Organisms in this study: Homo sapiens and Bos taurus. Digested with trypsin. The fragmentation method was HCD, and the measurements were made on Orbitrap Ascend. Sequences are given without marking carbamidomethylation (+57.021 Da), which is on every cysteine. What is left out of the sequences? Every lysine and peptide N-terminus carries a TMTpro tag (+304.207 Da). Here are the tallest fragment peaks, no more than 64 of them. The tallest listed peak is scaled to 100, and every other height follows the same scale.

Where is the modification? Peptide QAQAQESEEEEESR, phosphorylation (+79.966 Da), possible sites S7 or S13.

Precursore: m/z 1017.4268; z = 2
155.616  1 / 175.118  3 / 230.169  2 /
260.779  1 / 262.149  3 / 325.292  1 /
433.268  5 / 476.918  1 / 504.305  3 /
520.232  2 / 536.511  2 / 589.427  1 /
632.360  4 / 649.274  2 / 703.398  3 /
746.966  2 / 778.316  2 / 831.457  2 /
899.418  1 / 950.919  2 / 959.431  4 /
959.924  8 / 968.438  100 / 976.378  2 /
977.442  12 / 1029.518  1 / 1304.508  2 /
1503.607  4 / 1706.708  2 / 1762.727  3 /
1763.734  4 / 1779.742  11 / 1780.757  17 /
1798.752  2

Judged by y2 at 262.149, y5 at 649.274 and y6 at 778.316, the fit is to S7 and not to S13. Position of the modification: S7. Written out: QAQAQES[+79.9663]EEEEESR.

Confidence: firm
Assignments: 175.118 (y1) | 262.149 (y2) | 433.268 (b1) | 504.305 (b2) | 520.232 (y4) | 632.360 (b3) | 649.274 (y5) | 703.398 (b4) | 778.316 (y6) | 831.457 (b5) | 968.438 (parent-H3PO4++) | 976.378 (y8-H3PO4) | 1029.518 (b7-H3PO4) | 1304.508 (y11-H3PO4) | 1503.607 (y13-H3PO4)